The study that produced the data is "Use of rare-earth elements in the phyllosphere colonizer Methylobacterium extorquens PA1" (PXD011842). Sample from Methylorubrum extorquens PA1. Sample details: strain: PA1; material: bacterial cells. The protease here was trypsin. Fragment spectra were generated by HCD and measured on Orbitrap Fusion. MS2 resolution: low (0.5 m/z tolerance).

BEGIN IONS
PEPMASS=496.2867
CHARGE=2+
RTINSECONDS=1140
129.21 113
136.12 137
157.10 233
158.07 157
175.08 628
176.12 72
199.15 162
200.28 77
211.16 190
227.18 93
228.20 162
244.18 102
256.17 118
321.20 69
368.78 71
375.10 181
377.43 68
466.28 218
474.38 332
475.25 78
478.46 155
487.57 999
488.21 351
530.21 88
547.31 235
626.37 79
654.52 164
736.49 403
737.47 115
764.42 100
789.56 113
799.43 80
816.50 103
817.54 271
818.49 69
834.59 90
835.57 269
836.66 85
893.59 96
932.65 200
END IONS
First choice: RVPLSTYR (0.99)
Mods: none
Mass error: -2.2 ppm
Cleavages seen: 5 of 7
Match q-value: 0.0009
From protein: DNA gyrase subunit A (gyrA, A0A1P8QMZ6)
Species: Methylorubrum extorquens
Neutral mass: 990.559 Da
Ions assigned:
175.08: y1 +R
736.49: y6
368.78: y6 2+
835.57: y7 +V
256.17: b2 +RV
466.28: b4 +PL
654.52: b6 +ST
817.54: b7 +Y
157.10: y1-H2O
321.20: y2-NH3
799.43: b7-H2O
129.21: a1
228.20: a2
626.37: a6
789.56: a7
487.57: precursor-H2O 2+
488.21: precursor-NH3 2+
136.12: imm(Y)
737.47: y6 isotope
836.66: y7 isotope